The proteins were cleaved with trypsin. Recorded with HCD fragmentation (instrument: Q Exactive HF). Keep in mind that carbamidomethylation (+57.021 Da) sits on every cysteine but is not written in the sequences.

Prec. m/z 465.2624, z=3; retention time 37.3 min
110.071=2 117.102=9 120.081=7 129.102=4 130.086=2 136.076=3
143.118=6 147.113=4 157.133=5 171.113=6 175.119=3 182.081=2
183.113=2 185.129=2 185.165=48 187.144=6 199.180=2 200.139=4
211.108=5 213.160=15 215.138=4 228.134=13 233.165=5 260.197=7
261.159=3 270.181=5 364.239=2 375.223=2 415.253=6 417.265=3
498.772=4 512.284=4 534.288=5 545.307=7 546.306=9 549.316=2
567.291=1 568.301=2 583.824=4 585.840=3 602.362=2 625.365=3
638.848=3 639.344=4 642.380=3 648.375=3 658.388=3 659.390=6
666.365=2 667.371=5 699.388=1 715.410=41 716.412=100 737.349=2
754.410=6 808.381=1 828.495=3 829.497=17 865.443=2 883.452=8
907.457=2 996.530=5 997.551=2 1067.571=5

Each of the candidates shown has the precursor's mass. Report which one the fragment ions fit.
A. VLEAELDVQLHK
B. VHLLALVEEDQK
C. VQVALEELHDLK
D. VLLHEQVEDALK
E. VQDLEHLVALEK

Option: C; peptide: VQVALEELHDLK.

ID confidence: near certain
Ion assignments: 228.134: b_2 | 883.452: y_7 | 260.197: y_2 | 754.410: y_6 | 996.530: y_8 | 1067.571: y_9 | 211.108: b_2-17 | 534.288: y_9^2 | 498.772: y_8^2 | 639.344: y_11-17^2 | 129.102: y_1-18 | 147.113: y_1 | 200.139: a_2 | 512.284: y_4 | 583.824: y_10^2 | 625.365: y_5 | 638.848: y_11-18^2 | 110.071: imm(H) | 130.086: y_1-17 | 865.443: y_7-18 | 375.223: y_3
Looks chimeric with: VLGLEQLR, 2+, precursor 464.28. Ions: 175.119: y_1 | 213.160: b_2 | 270.181: b_3 | 545.307: y_4 | 658.388: y_5 | 715.410: y_6 | 828.495: y_7